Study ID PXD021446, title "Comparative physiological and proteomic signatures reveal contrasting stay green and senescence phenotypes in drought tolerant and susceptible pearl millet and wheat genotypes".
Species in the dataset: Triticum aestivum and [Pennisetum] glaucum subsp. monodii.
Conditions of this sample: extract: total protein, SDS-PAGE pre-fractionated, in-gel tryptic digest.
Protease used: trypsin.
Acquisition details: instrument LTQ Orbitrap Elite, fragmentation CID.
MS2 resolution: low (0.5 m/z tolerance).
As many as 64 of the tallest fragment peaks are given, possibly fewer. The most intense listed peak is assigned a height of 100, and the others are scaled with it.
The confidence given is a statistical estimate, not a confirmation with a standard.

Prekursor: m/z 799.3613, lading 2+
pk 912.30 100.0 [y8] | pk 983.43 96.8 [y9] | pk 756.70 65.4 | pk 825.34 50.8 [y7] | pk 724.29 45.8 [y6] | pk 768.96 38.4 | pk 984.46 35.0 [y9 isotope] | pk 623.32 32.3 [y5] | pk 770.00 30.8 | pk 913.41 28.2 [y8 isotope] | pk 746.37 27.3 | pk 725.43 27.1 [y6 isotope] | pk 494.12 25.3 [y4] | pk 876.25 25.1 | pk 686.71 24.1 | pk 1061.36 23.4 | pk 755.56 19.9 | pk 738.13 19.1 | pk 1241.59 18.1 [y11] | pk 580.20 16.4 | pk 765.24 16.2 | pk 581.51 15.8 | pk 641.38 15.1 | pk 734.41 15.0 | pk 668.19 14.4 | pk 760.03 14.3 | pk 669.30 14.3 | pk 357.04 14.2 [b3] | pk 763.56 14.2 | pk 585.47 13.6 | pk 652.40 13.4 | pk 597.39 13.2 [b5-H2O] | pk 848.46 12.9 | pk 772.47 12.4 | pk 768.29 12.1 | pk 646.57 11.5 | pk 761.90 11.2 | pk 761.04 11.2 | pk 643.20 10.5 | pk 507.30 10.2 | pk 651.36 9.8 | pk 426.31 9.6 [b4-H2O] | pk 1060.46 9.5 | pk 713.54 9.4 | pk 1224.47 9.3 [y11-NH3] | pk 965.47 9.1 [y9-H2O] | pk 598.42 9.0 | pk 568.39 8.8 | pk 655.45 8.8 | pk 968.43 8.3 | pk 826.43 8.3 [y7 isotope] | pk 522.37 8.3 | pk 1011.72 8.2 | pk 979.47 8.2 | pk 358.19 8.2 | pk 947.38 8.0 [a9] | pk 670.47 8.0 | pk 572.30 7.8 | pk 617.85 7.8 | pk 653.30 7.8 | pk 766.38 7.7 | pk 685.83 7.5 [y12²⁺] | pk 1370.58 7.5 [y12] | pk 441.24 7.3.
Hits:
#1 NLESK(carb)ASTTEDM(ox)GR (good)
Formula: C61H104N20O28S
Monoisotopic mass: 1596.7050 Da
Intensity explained: 45%
Bonds covered: 8 of 13
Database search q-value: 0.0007
Neutral mass: 1596.708 Da
Residues whose order the peaks leave open: N1-L2, S4-K5, D11-R14